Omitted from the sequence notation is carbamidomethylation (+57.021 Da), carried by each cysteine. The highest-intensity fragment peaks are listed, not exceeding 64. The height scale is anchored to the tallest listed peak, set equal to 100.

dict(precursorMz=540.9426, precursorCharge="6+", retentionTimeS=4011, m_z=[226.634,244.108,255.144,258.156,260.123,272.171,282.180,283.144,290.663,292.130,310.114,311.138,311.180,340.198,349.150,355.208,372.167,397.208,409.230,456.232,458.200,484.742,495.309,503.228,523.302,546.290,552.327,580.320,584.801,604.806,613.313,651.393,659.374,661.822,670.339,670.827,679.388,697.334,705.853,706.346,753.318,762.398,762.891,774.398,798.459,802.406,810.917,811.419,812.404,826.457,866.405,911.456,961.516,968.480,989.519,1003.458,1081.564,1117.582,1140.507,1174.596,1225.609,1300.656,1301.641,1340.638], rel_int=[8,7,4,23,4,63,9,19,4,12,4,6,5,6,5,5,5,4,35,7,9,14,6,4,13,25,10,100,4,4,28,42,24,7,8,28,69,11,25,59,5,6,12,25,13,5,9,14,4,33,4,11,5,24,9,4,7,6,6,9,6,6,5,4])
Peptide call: MITSKDNLTLIFVHACGVGNWMWYKQK - uncertain
Labelled peaks:
661.822  y10-NH3^2+
670.339  y10^2+
1117.582  b10
1340.638  y22^2+

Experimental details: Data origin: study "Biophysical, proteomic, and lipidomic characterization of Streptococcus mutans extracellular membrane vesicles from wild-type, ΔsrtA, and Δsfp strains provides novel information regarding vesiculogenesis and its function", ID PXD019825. The sample was obtained from Streptococcus mutans serotype C. Proteins were cut into peptides with trypsin. For these measurements the instrument was Q Exactive HF.